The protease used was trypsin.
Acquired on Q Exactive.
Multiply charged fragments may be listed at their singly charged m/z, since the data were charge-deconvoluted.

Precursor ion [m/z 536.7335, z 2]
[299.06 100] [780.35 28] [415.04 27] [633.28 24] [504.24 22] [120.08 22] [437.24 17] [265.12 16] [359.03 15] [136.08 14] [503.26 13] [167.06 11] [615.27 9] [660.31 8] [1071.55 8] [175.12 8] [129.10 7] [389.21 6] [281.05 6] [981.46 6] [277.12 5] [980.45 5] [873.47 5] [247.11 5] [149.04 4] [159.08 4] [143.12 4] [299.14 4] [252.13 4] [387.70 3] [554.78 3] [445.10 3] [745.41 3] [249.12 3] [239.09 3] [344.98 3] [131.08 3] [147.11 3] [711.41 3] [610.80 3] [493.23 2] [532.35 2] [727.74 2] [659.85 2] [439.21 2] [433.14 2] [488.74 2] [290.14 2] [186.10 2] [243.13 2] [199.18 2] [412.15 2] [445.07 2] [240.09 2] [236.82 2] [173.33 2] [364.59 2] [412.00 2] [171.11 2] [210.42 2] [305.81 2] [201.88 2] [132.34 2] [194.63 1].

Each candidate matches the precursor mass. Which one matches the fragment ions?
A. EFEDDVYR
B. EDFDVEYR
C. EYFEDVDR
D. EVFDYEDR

(C)
Count the b and y ions that match: 2 for A, 1 for B, 6 for C and 2 for D.

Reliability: 99%
Peak labels:
| m/z | ion |
|---|---|
| 120.08 | immonium F |
| 136.08 | immonium Y |
| 175.12 | y1 |
| 265.12 | a2 |
| 290.14 | y2 |
| 389.21 | y3 |
| 504.24 | y4 |
| 615.27 | y5-H2O |
| 633.28 | y5 |
| 780.35 | y6 |